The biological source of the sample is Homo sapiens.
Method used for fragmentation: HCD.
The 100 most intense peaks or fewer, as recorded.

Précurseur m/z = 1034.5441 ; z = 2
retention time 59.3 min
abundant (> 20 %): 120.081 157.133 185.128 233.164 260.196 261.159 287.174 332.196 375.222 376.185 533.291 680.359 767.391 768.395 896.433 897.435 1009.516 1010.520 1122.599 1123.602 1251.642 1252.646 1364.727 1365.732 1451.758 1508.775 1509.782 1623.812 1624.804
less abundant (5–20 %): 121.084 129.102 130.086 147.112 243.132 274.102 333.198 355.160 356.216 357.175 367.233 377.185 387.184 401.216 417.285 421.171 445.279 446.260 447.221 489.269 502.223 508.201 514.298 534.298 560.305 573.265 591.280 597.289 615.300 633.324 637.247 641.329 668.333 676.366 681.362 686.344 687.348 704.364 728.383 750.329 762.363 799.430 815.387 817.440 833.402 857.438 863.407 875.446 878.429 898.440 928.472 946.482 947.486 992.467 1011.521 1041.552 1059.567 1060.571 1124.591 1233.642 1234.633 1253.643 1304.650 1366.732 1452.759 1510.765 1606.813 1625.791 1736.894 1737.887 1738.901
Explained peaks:
120.081	imm F
121.084	imm F M+1
129.102	y1-18
130.086	y1-17
147.112	y1
157.133	a2
185.128	b2
233.164	int LF-28
243.132	int LE
260.196	y2
261.159	int LF
274.102	int SAD
332.196	b3
333.198	b3 M+1
356.216	int LEL
375.222	y3
376.185	int FLD
377.185	int FLD M+1
387.184	int GSLE
417.285	a4
421.171	int FSAD
445.279	b4
446.260	y4
489.269	int LFLD
533.291	y5
534.298	y5 M+1
560.305	b5
676.366	a7
680.359	y6
681.362	y6 M+1
686.344	b7-18
687.348	b7-18 M+1
704.364	b7
767.391	y7
768.395	y7 M+1
799.430	b8-18
817.440	b8
878.429	y8-18
896.433	y8
897.435	y8 M+1
898.440	y8 M+2
928.472	b9-18
946.482	b9
947.486	b9 M+1
1009.516	y9
1010.520	y9 M+1
1011.521	y9 M+2
1041.552	b10-18
1059.567	b10
1060.571	b10 M+1
1122.599	y10
1123.602	y10 M+1
1233.642	y11-18
1251.642	y11
1252.646	y11 M+1
1253.643	y11 M+2
1364.727	y12
1365.732	y12 M+1
1366.732	y12 M+2
1451.758	y13
1452.759	y13 M+1
1508.775	y14
1509.782	y14 M+1
1623.812	y15
1624.804	y15 M+1
1736.894	y16
1737.887	y16 M+1
1738.901	y16 M+2
Peptide: ALFLDGSLELLESFSADIK (99%)
Modified residues: none | Chemical formula: C95H150N20O31 | Precursor error: -1.9 ppm | Intensity explained: 86% | Cleavages seen: 17 of 18 | Protein's organism: Homo sapiens